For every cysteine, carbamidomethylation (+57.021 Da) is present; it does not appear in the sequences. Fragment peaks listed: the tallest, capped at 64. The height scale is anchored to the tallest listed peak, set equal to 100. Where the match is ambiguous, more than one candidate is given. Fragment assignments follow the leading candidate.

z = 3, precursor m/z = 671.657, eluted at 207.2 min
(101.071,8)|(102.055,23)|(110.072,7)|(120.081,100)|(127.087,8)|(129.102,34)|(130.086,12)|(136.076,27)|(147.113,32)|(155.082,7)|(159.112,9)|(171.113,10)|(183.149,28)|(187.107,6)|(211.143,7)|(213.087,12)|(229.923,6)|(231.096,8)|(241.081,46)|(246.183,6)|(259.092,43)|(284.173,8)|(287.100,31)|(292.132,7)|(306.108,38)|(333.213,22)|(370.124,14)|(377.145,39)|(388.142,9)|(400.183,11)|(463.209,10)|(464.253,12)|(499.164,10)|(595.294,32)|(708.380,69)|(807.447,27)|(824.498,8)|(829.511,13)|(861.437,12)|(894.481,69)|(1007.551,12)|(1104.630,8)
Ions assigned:
120.081 imm(F)
708.380 y6
894.481 y8
241.081 b2-H2O
259.092 b2
129.102 y1-H2O
595.294 y5
147.113 y1
183.149 int(PL-CO)
807.447 y7
102.055 a1
333.213 y3
370.124 b3-H2O
464.253 y4
130.086 y1-NH3
1007.551 y9
499.164 b4-H2O
159.112 int(SV-CO)
127.087 int(GP-CO)
1104.630 y10
231.096 a2
211.143 int(PL)
155.082 int(GP)
187.107 int(SV)
246.183 y2
Hits:
- EEEEFSTGPLSVLMMSVK	99%
Elemental formula: C87H141N19O31S2
Monoisotopic mass: 2011.9482 Da
Cleavages seen: 11 of 17
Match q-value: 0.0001
Order not fixed by the main ion series: E3-G8

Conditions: The digestion used trypsin. The mass spectrometer was Q Exactive.